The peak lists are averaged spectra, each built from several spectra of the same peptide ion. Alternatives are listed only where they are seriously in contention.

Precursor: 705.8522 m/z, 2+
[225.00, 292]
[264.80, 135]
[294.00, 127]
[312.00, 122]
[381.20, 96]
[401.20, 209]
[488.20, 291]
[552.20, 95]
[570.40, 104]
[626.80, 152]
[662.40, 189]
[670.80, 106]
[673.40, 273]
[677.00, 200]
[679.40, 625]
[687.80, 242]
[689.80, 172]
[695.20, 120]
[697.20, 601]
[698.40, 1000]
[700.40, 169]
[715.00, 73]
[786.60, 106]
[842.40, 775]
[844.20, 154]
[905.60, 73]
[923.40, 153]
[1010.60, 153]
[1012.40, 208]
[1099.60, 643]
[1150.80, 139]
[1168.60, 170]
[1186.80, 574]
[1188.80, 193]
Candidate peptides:
1. SHSSGLGSPLSPER - 99%
Formula: C58H95N19O22; Monoisotopic mass: 1409.6899 Da; Bonds covered: 8 of 13
Peaks accounted for: 401.20 = y3, 488.20 = y4, 698.40 = y6, 842.40 = y8, 1012.40 = y10, 1099.60 = y11, 1186.80 = y12, 662.40 = y13++, 225.00 = b2, 312.00 = b3, 923.40 = b10, 1010.60 = b11, 1168.60 = y12-H2O, 294.00 = b3-H2O, 381.20 = b4-H2O, 552.20 = b6-NH3, 695.20 = b8-H2O, 905.60 = b10-H2O, 697.20 = precursor-H2O++

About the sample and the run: Sample from Danio rerio. The technique used to fragment the peptides was CID. Fragment masses are of low resolution, good to about 0.5 m/z.